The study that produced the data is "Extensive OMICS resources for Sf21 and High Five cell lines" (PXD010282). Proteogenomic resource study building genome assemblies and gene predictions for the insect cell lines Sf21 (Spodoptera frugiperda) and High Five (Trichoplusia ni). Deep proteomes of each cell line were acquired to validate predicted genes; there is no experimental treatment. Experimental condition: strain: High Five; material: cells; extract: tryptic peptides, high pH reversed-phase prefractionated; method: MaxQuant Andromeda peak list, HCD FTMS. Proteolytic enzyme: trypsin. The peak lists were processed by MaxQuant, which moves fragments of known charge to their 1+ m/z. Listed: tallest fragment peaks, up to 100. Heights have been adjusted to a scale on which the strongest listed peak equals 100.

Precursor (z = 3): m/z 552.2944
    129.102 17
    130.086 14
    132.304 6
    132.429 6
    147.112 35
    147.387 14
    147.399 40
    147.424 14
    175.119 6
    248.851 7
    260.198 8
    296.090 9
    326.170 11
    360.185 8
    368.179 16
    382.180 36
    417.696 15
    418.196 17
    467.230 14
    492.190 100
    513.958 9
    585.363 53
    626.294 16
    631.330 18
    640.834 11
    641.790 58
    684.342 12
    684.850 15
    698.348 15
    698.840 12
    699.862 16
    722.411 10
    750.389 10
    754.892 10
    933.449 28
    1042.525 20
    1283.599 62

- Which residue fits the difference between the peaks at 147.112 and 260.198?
  Observed difference: 113.086. Matching residue: leucine or isoleucine (L/I). Residue mass: 113.084.

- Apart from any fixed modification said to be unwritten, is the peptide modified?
  The answer is no.

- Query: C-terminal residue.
  The residue is lysine (K).

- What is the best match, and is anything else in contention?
  * DERPQHAVHPDIIK (very high, 99%)

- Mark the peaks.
  b11²⁺ = 641.790, y5 = 585.363, b6²⁺ = 382.180, y1 = 147.112, b8 = 933.449, y1-H2O = 129.102, b5 = 626.294, b12²⁺ = 698.348, b7²⁺ = 417.696, y1-NH3 = 130.086, b8²⁺ = 467.230, int PDI = 326.170, y6 = 722.411, b13²⁺ = 754.892, y2 = 260.198